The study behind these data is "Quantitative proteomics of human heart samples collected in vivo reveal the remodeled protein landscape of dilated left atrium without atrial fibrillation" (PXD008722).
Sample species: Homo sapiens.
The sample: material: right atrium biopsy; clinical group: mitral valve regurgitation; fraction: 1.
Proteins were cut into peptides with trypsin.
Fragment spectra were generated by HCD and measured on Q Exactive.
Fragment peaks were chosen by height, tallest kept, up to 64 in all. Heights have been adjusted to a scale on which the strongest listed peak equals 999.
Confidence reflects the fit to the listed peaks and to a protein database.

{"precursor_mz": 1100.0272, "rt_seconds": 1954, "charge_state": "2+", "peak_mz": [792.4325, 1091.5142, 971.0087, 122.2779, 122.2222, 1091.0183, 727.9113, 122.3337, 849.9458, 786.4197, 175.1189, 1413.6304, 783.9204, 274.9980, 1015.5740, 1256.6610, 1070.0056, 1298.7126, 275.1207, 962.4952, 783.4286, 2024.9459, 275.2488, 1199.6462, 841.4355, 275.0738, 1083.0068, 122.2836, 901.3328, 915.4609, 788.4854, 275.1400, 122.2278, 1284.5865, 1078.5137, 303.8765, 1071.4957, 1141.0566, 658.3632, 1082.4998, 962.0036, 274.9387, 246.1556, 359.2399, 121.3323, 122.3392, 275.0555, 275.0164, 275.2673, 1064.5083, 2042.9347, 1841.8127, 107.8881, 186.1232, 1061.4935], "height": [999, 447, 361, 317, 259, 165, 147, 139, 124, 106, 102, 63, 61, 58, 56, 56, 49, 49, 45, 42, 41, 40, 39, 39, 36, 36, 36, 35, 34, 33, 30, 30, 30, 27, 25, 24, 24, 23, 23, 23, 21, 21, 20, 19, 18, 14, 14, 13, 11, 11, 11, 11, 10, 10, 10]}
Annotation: {"y1": 175.12, "y2": 246.16, "y3": 359.24, "y6": 658.36, "y7": 786.42, "y8": 915.46, "y11": 1199.65, "y12": 1298.71, "y13(2+)": 727.91, "y14(2+)": 792.43, "y15(2+)": 849.95, "y17(2+)": 971.01, "b7": 901.33, "b11": 1284.59, "b12": 1413.63, "b18": 2024.95, "y14-18(2+)": 783.43, "y14-17(2+)": 783.92, "y15-17(2+)": 841.44, "y17-18(2+)": 962.00, "y17-17(2+)": 962.50, "precursor-18(2+)": 1091.02, "precursor-17(2+)": 1091.51, "internal GK": 186.12}
Candidate sequences:
1. C[Pyro-carbamidomethyl]DLEDERVVGKEQGQNLAR | moderate